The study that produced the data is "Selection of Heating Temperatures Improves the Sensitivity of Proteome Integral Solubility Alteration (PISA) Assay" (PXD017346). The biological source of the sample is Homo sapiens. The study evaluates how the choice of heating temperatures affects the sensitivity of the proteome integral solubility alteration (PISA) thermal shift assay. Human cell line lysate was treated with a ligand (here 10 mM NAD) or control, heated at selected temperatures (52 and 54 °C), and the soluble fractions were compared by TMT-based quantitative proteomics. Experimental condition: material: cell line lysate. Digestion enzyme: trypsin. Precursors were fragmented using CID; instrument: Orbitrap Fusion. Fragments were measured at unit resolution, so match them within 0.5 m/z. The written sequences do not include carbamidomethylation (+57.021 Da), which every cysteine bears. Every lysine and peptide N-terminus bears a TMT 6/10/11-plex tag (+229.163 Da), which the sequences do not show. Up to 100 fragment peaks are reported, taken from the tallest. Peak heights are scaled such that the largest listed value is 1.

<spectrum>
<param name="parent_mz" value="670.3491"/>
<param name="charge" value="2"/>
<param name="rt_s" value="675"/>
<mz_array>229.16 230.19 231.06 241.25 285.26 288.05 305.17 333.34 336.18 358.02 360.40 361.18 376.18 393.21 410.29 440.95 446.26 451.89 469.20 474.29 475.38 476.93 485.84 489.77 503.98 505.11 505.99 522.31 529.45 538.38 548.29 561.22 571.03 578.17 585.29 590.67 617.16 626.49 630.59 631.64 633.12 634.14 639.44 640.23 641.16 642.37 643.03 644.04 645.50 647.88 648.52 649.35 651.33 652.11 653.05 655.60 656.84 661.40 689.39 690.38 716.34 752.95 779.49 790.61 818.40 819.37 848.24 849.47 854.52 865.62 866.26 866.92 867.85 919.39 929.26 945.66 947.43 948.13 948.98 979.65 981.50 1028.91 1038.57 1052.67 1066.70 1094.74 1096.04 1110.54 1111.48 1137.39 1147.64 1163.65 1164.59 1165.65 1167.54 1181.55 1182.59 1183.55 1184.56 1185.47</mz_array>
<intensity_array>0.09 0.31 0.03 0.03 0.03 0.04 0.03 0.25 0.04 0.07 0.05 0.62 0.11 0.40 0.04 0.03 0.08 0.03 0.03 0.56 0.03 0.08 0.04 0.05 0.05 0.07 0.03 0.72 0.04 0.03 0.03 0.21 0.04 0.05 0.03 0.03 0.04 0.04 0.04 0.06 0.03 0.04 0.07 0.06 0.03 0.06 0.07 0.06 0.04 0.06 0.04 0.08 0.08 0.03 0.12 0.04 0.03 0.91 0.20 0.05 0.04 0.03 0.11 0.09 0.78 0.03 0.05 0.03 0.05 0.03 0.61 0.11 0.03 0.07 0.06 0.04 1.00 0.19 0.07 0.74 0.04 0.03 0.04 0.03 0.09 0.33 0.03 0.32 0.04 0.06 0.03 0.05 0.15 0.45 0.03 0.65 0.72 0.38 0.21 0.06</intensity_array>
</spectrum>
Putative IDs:
* MISQEEFAR (prob. 99%)
Modified residues: only the fixed ones; Formula: C55[13C]4H95N14[15N]O18S; Precursor error: +2.4 ppm; Matched intensity: 58%; Backbone bonds with an ion: 8 of 8; Organism: Homo sapiens; Measured neutral mass: 1338.684 Da
Peak assignments:
- 393.21: y3 +FAR
- 522.31: y4 +E
- 651.33: y5 +E
- 779.49: y6 +Q
- 866.26: y7 +S
- 979.65: y8 +I
- 361.18: b1 +M
- 474.29: b2 +I
- 561.22: b3 +S
- 689.39: b4 +Q
- 818.40: b5 +E
- 947.43: b6 +E
- 1094.74: b7 +F
- 1165.65: b8 +A
- 229.16: y2-NH3
- 376.18: y3-NH3
- 1147.64: b8-H2O
- 333.34: a1
- 446.26: a2
- 661.40: precursor-H2O^2
- 475.38: b2 iso1
- 690.38: b4 iso1
- 819.37: b5 iso1